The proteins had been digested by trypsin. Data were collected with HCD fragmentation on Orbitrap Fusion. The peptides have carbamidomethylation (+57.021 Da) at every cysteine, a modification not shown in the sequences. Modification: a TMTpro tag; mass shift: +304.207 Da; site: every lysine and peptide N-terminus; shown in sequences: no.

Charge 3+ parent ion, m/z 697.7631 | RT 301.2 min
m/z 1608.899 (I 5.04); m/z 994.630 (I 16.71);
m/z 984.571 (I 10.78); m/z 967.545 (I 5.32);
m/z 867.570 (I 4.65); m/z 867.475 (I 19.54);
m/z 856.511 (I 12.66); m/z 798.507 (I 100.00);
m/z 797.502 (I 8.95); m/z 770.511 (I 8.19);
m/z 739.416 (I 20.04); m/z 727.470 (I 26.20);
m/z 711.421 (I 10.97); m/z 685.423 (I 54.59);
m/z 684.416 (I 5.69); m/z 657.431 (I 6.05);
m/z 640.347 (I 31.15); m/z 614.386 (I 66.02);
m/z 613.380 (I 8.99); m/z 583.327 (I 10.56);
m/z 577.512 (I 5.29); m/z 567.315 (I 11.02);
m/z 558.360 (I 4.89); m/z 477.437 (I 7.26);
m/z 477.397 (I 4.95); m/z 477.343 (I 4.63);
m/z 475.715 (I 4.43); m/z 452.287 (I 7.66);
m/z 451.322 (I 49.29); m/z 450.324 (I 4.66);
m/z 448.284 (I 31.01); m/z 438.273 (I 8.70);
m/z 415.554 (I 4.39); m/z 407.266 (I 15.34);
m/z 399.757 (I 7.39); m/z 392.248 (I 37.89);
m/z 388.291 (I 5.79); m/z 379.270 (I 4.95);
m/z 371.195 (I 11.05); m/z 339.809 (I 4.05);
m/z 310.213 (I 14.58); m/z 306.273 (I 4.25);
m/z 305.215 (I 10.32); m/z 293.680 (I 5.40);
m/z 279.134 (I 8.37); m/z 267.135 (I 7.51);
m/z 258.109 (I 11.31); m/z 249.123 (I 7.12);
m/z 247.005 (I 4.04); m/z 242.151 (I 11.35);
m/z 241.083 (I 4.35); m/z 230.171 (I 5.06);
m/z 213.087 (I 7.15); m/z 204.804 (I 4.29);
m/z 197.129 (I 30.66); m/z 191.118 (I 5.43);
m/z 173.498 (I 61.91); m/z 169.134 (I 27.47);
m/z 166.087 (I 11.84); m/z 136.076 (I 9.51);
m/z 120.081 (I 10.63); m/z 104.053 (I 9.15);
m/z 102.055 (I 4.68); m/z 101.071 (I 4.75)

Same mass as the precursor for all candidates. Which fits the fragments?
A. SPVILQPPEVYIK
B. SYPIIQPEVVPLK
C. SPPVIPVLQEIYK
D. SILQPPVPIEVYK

C, sequence SPPVIPVLQEIYK. Matched fragment ions of the b and y series: 3 for A, 2 for B, 9 for C and 3 for D.

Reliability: 0.99
Fragment matches: 101.071 is imm Q, 102.055 is imm E, 136.076 is imm Y, 169.134 is internal PV-CO, 197.129 is internal PV, 242.151 is internal LQ, 258.109 is internal QE, 305.215 is intact tag, 310.213 is internal PVI, 371.195 is internal LQE, 392.248 is b1, 407.266 is internal PPVI, 438.273 is internal PVLQ, 451.322 is y1, 558.360 is a3, 567.315 is internal PVLQE, 614.386 is y2, 657.431 is a4, 685.423 is b4, 727.470 is y3, 770.511 is a5, 798.507 is b5, 856.511 is y4, 967.545 is y5-NH3, 984.571 is y5, 994.630 is b7